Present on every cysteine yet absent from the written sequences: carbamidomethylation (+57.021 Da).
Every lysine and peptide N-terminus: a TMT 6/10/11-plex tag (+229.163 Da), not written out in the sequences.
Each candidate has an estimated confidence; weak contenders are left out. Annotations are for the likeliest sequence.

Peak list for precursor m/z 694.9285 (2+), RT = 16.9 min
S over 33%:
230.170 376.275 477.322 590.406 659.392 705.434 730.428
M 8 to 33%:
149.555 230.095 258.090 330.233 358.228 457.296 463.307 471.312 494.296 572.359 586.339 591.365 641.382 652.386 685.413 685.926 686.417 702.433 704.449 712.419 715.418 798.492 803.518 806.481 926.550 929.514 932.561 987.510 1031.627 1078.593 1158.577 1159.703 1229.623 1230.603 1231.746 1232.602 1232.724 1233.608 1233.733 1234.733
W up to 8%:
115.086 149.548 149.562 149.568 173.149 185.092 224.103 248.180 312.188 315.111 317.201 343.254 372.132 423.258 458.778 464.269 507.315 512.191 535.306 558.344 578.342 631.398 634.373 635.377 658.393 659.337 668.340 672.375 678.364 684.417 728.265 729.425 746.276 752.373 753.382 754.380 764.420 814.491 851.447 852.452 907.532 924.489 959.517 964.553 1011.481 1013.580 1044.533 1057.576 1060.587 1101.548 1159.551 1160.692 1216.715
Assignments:
376.275 → y(1)
463.307 → y(2)
591.365 → y(3)
704.449 → y(4)
803.518 → y(5)
932.561 → y(6)
1031.627 → y(7)
358.228 → b(1)
457.296 → b(2)
586.339 → b(3)
685.413 → b(4)
798.492 → b(5)
926.550 → b(6)
1013.580 → b(7)
507.315 → y(7)-H2O++
330.233 → a(1)
558.344 → a(3)
685.926 → precursor-H2O++
686.417 → precursor-NH3++
230.170 → tag ion
Candidates: {"QVEVLQSK": "firm"}
PTMs: only the fixed ones; Formula: C56[13C]8H111N13[15N]2O18; Calculated monoisotopic mass: 1387.8441 Da; Precursor error: -1.2 ppm; Bonds covered: 7 of 7; Taxon: Chaetomium thermophilum; Precursor neutral mass: 1387.842 Da; Order not fixed by the main ion series: none

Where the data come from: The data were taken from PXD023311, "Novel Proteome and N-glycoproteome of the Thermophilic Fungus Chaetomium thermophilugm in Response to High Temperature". The analysed material came from Thermochaetoides thermophila. Sample details: strain: CGMCC 3.17990; material: mycelium; medium: CCM medium; time: 3 days growth; temperature: 30, 50 and 55 °C mixed in one TMT set; fraction: 5. Proteolytic enzyme: trypsin. Precursors were fragmented using HCD; instrument: Q Exactive Plus.